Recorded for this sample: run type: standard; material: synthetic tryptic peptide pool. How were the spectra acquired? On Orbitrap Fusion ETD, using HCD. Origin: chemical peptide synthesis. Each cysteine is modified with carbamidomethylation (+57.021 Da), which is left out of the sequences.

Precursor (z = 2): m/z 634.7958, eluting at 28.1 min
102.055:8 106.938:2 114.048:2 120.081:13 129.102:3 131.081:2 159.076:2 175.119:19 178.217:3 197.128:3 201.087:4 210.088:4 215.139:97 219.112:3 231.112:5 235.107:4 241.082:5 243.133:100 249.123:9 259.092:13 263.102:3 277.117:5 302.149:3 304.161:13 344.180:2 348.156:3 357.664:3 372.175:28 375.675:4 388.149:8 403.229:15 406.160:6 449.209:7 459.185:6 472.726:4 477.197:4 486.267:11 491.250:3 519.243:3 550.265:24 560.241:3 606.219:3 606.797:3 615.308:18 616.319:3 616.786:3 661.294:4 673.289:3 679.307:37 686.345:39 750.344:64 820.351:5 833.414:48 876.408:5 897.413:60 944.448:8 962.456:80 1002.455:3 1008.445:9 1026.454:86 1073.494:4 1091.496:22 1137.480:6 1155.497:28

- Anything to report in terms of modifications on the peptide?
  Yes, it carries oxidation on M7.

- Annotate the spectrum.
  102.055: Imm-E | 120.081: Imm-F | 175.119: y1 | 201.087: internal AE | 215.139: a2 | 219.112: internal FA | 241.082: internal EE-H2O | 243.133: b2 | 249.123: internal EF-CO | 259.092: internal EE | 277.117: internal EF | 304.161: y2 | 344.180: a3 | 348.156: internal EFA | 372.175: b3 | 375.675: y6++ | 388.149: internal EEF-H2O | 403.229: y3 | 406.160: internal EEF | 449.209: y7++ | 477.197: internal EEFA | 486.267: y4-CH4SO | 491.250: a4 | 519.243: b4 | 550.265: y4 | 615.308: y5-CH4SO | 616.319: y5-CH4SO iso1 | 661.294: y5-H2O | 679.307: y5 | 686.345: y6-CH4SO | 750.344: y6 | 833.414: y7-CH4SO | 897.413: y7 | 962.456: y8-CH4SO | 1008.445: y8-H2O | 1026.454: y8 | 1091.496: y9-CH4SO | 1137.480: y9-H2O | 1155.497: y9

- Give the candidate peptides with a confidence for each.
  {"IEEFAEM(ox)VER": 0.99}

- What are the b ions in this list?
  b2, b3 and b4.

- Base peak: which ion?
  Ion: b2. m/z: 243.133. Corresponds to the first 2 residues (IE), charge 1+.

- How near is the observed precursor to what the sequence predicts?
  Expected m/z 634.7950; deviation +1.3 ppm.